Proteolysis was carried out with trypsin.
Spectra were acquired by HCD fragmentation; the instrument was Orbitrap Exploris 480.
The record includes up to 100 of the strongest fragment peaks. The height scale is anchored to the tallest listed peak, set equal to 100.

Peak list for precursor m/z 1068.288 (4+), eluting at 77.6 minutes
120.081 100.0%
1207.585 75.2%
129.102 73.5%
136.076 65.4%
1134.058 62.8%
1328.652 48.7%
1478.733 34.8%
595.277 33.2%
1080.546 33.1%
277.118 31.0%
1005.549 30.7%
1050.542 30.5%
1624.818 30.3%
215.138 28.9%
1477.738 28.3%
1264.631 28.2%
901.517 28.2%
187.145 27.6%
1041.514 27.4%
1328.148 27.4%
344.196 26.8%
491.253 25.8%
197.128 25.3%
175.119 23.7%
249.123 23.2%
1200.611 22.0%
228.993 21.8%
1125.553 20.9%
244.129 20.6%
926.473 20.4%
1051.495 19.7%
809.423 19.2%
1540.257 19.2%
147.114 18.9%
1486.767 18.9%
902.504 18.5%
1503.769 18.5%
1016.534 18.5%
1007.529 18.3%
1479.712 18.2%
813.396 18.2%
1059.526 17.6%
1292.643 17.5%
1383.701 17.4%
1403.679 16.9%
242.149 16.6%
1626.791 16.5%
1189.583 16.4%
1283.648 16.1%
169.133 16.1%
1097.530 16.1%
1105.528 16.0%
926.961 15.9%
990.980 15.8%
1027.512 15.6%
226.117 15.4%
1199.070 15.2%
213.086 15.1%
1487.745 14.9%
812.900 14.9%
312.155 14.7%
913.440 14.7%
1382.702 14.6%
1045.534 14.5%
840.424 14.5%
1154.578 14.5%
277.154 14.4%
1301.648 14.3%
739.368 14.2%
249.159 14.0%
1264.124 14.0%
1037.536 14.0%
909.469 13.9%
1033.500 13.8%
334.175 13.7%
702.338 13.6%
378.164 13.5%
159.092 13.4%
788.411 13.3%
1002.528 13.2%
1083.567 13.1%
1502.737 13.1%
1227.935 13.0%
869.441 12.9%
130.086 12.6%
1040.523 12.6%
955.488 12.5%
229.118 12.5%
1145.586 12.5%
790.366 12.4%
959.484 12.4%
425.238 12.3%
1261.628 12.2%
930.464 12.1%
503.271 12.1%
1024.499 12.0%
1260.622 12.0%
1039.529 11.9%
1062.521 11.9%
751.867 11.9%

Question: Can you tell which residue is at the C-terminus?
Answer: K (lysine).

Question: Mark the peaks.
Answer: y1 +K at 147.114, y6 at 788.411, y7 +L at 901.517, y8 +D at 1016.534, y10 +EF at 1292.643, y12 +GQ at 1477.738, y12 2+ at 739.368, y13 +F at 1624.818, y13 2+ at 812.900, y14 2+ +L at 869.441, y15 2+ +N at 926.473, y16 2+ +E at 990.980, y17 2+ +T at 1041.514, y18 2+ +Q at 1105.528, y19 2+ +G at 1134.058, y20 2+ +F at 1207.585, y21 2+ +I at 1264.124, y23 2+ +GA at 1328.148, y27 2+ at 1540.257, y34 3+ at 1260.622, b2 +LT at 215.138, b4 +FE at 491.253, b13 at 1403.679, b13 2+ at 702.338, b14 +V at 1502.737, b14 2+ at 751.867, b19 2+ at 1002.528, b22 2+ +GQT at 1145.586, y1-H2O at 129.102, y1-NH3 at 130.086, y2-H2O at 244.129, y19-NH3 2+ at 1125.553, y20-NH3 2+ at 1199.070, b2-H2O at 197.128, b3-H2O at 344.196, b9-H2O at 930.464, a2 at 187.145, int. PD at 213.086, int. EV at 229.118, int. LQ at 242.149, int. TF at 249.123, int. FE at 277.118, int. PDV at 312.155, int. TFE at 378.164, int. PDVI at 425.238, imm F at 120.081, y13 2+ iso1 at 813.396, y21 2+ iso1 at 1264.631, y23 2+ iso1 at 1328.652, y12 iso1 at 1478.733

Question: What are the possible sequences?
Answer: LTFEVDGSVDKPDVIGAIFGQTENLFGQEFDLRELQDK (high)